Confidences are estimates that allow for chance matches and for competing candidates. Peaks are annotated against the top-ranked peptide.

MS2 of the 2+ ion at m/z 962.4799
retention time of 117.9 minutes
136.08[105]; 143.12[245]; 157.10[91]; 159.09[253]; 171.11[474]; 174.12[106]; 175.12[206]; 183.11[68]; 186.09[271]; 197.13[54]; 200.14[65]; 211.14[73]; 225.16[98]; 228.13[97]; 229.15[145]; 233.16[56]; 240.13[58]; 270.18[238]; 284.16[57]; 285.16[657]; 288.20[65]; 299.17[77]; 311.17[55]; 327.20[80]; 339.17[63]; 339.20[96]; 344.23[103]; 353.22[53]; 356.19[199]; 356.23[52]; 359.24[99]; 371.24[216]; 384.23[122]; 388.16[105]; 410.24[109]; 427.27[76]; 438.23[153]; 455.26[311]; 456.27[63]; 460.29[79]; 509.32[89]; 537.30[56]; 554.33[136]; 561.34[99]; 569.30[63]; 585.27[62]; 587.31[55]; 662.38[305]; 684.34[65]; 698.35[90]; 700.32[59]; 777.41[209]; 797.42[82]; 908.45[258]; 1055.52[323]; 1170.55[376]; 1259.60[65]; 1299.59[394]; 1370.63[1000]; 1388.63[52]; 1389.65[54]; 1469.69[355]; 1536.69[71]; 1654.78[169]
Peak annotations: 143.12 (a2); 157.10 (int. VG); 171.11 (b2); 175.12 (y1); 186.09 (int. GQ); 200.14 (int. QV-CO); 228.13 (int. QV); 270.18 (b3); 285.16 (int. VGQ); 288.20 (y2); 299.17 (int. QVA); 327.20 (b4); 356.19 (int. GQVA); 359.24 (y3); 384.23 (int. VVGQ); 438.23 (b5-NH3); 455.26 (b5); 460.29 (y4); 537.30 (b6-NH3); 554.33 (b6); 561.34 (y5); 662.38 (y6); 777.41 (y7); 908.45 (y8); 1055.52 (y9); 1170.55 (y10); 1299.59 (y11); 1370.63 (y12); 1469.69 (y13); 1654.78 (y15)
Candidates:
1. AVVGQVAEDFMDTTTALR, probability 99%
Chemical formula: C82H134N22O29S; Error: +2.3 ppm; Bond coverage: 16 of 17; Source protein: Vinculin (NEMVEDRAFT_v1g245872, A7SKI3); Position in protein: 479-496; Species: Nematostella vectensis; Order not shown by the fragments: A1-V2

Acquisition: Organism(s): Nematostella vectensis. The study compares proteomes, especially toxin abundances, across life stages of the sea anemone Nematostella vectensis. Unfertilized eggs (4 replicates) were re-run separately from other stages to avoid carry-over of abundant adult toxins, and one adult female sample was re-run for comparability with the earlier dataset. The digesting enzyme was trypsin. Fragmentation by HCD; spectra measured on Q Exactive.